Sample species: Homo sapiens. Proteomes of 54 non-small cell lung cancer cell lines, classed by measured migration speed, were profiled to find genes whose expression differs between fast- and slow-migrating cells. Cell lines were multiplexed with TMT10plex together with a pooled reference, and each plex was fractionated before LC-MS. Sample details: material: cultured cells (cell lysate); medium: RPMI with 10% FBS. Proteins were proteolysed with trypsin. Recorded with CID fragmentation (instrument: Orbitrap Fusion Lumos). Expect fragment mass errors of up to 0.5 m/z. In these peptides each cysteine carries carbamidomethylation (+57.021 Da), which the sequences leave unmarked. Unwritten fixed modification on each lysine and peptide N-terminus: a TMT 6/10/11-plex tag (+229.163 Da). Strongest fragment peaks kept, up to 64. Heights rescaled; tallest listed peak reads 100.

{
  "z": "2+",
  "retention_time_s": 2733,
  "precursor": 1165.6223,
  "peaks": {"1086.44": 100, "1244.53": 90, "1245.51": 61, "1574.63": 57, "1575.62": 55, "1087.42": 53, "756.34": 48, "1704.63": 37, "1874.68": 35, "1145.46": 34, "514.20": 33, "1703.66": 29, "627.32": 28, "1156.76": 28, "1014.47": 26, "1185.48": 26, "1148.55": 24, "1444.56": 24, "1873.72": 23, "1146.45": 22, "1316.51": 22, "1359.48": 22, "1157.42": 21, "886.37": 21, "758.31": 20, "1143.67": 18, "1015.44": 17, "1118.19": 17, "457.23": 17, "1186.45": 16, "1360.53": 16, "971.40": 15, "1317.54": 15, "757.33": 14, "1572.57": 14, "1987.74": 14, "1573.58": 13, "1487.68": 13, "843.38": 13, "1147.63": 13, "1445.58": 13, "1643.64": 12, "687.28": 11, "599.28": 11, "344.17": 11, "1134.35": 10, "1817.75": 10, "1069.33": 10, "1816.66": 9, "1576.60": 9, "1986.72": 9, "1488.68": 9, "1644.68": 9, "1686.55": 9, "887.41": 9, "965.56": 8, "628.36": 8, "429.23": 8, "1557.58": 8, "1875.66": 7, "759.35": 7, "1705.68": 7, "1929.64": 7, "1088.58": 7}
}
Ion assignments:
mz,ion
687.28,y6+
758.31,y7+ +A
886.37,y8+ +Q
1014.47,y9+ +Q
1145.46,y10+ +M
1244.53,y11+ +V
1359.48,y12+ +D
1487.68,y13+ +Q
1574.63,y14+ +S
1703.66,y15+ +E
1816.66,y16+ +I
1873.72,y17+ +G
344.17,b1+ +N
457.23,b2+ +L
514.20,b3+ +G
627.32,b4+ +I
756.34,b5+ +E
843.38,b6+ +S
971.40,b7+ +Q
1086.44,b8+ +D
1185.48,b9+ +V
1316.51,b10+ +M
1444.56,b11+ +Q
1572.57,b12+ +Q
1643.64,b13+ +A
1929.64,b16+ +TNA
1557.58,y14-NH3+
1069.33,b8-NH3+
429.23,a2+
599.28,a4+
1156.76,precursor-H2O++
628.36,b4+ isotope
757.33,b5+ isotope
759.35,y7+ isotope
887.41,y8+ isotope
1015.44,y9+ isotope
1087.42,b8+ isotope
1146.45,y10+ isotope
1186.45,b9+ isotope
1245.51,y11+ isotope
1317.54,b10+ isotope
1360.53,y12+ isotope
1445.58,b11+ isotope
1488.68,y13+ isotope
1573.58,b12+ isotope
1575.62,y14+ isotope
1644.68,b13+ isotope
1704.63,y15+ isotope
1817.75,y16+ isotope
Sequence: NLGIESQDVMQQATNAILR (99%)
Calculated monoisotopic mass: 2329.2263 Da
Bonds covered: 14 of 18
Protein match: Probable ATP-dependent RNA helicase DDX46 (DDX46, Q7L014)
Protein positions: 864-882
Protein's organism: Homo sapiens
Residues whose order the peaks leave open: T14-A16, I17-R19